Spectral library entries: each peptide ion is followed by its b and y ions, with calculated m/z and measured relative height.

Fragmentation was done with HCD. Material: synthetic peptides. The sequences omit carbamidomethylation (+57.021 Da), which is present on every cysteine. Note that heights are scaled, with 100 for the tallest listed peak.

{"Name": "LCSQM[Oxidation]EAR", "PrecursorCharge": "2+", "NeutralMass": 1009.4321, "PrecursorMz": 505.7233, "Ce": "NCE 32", "mz": [897.355, 737.325, 650.293, 522.234, 449.181, 375.199, 274.122, 246.156, 175.119], "I": [35, 100, 17, 15, 26, 4, 29, 16, 13], "ion": ["y7", "y6", "y5", "y4", "y7++", "y3", "b2", "y2", "y1"]}

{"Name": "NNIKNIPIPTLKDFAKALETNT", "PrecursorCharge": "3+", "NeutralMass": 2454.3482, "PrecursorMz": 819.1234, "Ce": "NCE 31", "mz": [1548.827, 1451.774, 1350.726, 1237.642, 1218.720, 1114.138, 1111.631, 1109.547, 1105.636, 1061.107, 1057.596, 996.586, 994.520, 993.549, 940.044, 936.527, 907.536, 904.525, 879.985, 847.452, 840.478, 831.459, 804.959, 794.452, 776.415, 774.917, 731.425, 697.399, 675.867, 648.320, 619.325, 584.315, 577.283, 553.322, 502.798, 470.272, 464.199, 454.272, 397.730, 349.203, 342.177, 335.156, 234.108, 229.093, 120.066], "I": [9, 3, 3, 12, 5, 3, 6, 17, 4, 7, 14, 5, 12, 10, 5, 4, 52, 4, 17, 8, 5, 2, 3, 9, 14, 35, 11, 76, 3, 2, 8, 23, 4, 3, 4, 4, 6, 7, 37, 5, 48, 16, 18, 100, 7], "ion": ["y14", "y13", "y12", "y11", "b11", "y20++", "b20++", "y10", "b10", "b19++", "y19++", "b18++", "y9", "y18++", "b17++", "y17++", "b8", "b16++", "y16++", "y8", "b15++", "y15++", "b14++", "b7", "y7", "y14++", "b13++", "b6", "y12++", "y6", "y11++", "b5", "y5", "b10++", "b9++", "b4", "y4", "b8++", "b7++", "b6++", "b3", "y3", "y2", "b2", "y1"]}

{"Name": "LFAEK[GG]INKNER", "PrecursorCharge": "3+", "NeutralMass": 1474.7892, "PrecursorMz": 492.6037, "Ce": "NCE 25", "mz": [773.426, 681.860, 660.342, 608.326, 572.807, 508.286, 418.204, 261.160, 175.119], "I": [1, 46, 2, 100, 8, 6, 1, 9, 1], "ion": ["y6", "y10++", "y5", "y9++", "y8++", "y7++", "y3", "b2", "y1"]}

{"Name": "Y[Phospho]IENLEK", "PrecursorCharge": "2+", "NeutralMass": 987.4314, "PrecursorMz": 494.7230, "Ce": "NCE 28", "mz": [745.409, 713.291, 632.325, 600.207, 503.282, 389.239, 357.121, 276.155, 147.113], "I": [15, 5, 100, 3, 23, 12, 14, 18, 18], "ion": ["y6", "b5", "y5", "b4", "y4", "y3", "b2", "y2", "y1"]}

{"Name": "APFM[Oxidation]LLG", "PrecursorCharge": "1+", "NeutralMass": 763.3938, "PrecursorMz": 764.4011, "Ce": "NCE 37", "mz": [693.364, 689.369, 576.285, 463.201, 449.243, 316.166, 302.207, 189.123, 169.097], "I": [7, 18, 59, 100, 9, 41, 3, 5, 28], "ion": ["y6", "b6", "b5", "b4", "y4", "b3", "y3", "y2", "b2"]}

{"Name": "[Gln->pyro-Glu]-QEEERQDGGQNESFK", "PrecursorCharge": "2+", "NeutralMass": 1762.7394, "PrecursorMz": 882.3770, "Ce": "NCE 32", "mz": [1617.641, 1470.573, 1383.541, 1265.587, 1254.498, 1140.455, 1109.486, 1012.397, 981.427, 955.375, 898.354, 866.400, 809.379, 783.327, 762.340, 752.357, 735.790, 697.818, 692.274, 655.268, 633.297, 627.753, 624.299, 570.731, 510.256, 506.702, 499.167, 478.191, 381.213, 370.124, 294.181, 241.082, 147.113], "I": [12, 30, 35, 1, 23, 38, 5, 20, 11, 18, 100, 50, 6, 19, 7, 3, 1, 18, 22, 22, 14, 7, 18, 3, 16, 3, 5, 2, 54, 7, 50, 11, 48], "ion": ["b14", "b13", "b12", "y11", "b11", "b10", "y10", "b9", "y9", "b8", "b7", "y8", "y7", "b6", "y13++", "y6", "b13++", "y12++", "b12++", "b5", "y11++", "b11++", "y5", "b10++", "y4", "b9++", "b4", "b8++", "y3", "b3", "y2", "b2", "y1"]}

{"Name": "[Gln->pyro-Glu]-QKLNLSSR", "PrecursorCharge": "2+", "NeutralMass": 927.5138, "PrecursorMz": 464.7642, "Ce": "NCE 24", "mz": [754.409, 689.394, 667.377, 580.345, 576.310, 467.261, 462.267, 409.248, 353.218, 349.183, 262.151, 240.134, 175.119], "I": [2, 63, 6, 28, 77, 27, 68, 2, 49, 100, 25, 58, 12], "ion": ["b7", "y6", "b6", "b5", "y5", "b4", "y4", "y7++", "b3", "y3", "y2", "b2", "y1"]}

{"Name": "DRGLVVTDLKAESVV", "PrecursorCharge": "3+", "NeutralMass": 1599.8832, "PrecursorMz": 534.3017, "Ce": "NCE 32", "mz": [1297.711, 1097.631, 969.536, 961.520, 860.472, 856.452, 741.425, 692.875, 649.359, 640.378, 632.361, 584.838, 549.319, 541.309, 485.272, 442.241, 428.730, 371.216, 320.692, 272.135, 217.155, 118.086], "I": [2, 7, 59, 4, 4, 69, 17, 28, 21, 65, 8, 18, 4, 77, 5, 17, 5, 2, 2, 3, 12, 100], "ion": ["b12", "b10", "b9", "y9", "y8", "b8", "b7", "b13++", "b12++", "b6", "y6", "b11++", "b10++", "b5", "b9++", "b4", "b8++", "b7++", "b6++", "b2", "y2", "y1"]}

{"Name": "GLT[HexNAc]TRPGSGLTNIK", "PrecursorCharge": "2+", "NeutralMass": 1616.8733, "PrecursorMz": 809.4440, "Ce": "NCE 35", "mz": [886.499, 475.287, 374.240, 260.197, 171.113, 147.113], "I": [66, 34, 24, 61, 27, 100], "ion": ["y9", "y4", "y3", "y2", "b2", "y1"]}

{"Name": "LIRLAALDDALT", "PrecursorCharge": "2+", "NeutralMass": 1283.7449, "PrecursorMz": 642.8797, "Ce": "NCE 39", "mz": [1052.610, 981.573, 866.546, 751.519, 638.435, 567.398, 496.361, 491.290, 433.777, 383.277, 319.721, 233.150, 227.175, 120.066], "I": [27, 100, 17, 10, 31, 10, 3, 2, 2, 8, 2, 8, 3, 8], "ion": ["b10", "b9", "b8", "b7", "b6", "b5", "b4", "b9++", "b8++", "b3", "b6++", "y2", "b2", "y1"]}

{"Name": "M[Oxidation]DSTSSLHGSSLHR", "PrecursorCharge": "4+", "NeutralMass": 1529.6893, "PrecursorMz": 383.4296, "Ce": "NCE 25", "mz": [793.406, 656.347, 634.821, 599.326, 591.305, 540.781, 512.294, 497.265, 453.749, 425.262, 423.550, 397.207, 394.539, 360.856, 350.102, 331.846, 328.677, 312.178, 302.835, 300.167, 265.140, 263.070, 256.651, 213.135, 175.119, 156.593], "I": [7, 38, 2, 9, 36, 96, 9, 32, 17, 6, 4, 100, 15, 47, 3, 19, 29, 46, 9, 3, 45, 15, 3, 3, 19, 13], "ion": ["y7", "y6", "y12++", "y5", "y11++", "y10++", "y4", "y9++", "y8++", "y3", "y12+++", "y7++", "y11+++", "y10+++", "b3", "y9+++", "y6++", "y2", "y8+++", "y5++", "y7+++", "b2", "y4++", "y3++", "y1", "y2++"]}